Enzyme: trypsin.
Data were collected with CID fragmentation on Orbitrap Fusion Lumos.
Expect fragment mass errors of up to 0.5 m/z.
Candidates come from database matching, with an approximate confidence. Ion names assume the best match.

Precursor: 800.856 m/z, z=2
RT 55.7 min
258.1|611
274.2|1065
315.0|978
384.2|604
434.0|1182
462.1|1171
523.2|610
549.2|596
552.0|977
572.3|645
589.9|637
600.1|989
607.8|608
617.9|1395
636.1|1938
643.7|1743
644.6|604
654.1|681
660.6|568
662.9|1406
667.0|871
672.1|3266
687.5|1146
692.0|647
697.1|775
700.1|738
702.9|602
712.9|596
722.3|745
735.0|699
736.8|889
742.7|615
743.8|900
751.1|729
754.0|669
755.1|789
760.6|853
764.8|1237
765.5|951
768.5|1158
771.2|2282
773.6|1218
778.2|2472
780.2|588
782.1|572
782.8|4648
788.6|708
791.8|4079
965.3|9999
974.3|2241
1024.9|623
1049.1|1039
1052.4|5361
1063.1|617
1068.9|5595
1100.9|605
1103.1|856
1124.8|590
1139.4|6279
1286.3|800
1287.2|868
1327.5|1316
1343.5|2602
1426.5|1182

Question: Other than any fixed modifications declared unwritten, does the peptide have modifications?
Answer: None.

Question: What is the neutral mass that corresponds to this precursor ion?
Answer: Subtract 1.00728 from the m/z and multiply the result by 2: 1599.697 Da.

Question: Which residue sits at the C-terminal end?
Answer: Arginine (R)

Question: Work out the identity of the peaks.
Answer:
274.2 → y_2 +VR
965.3 → y_8
1052.4 → y_9 +S
1139.4 → y_10 +S
643.7 → y_11^2 +F
1343.5 → y_12 +G
672.1 → y_12^2
765.5 → y_13^2 +W
258.1 → b_2 +AW
315.0 → b_3 +G
462.1 → b_4 +F
549.2 → b_5 +S
636.1 → b_6 +S
1327.5 → b_12
1426.5 → b_13 +V
791.8 → precursor-18^2

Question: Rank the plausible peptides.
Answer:
* AWGFSSPNSDYDVR (prob. 99%)

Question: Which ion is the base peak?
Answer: The peak at m/z 965.3 is assigned to y_8, which represents the last 8 residues (PNSDYDVR), charge 1+.

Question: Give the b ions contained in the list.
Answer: b2, b3, b4, b5, b6, b12 and b13.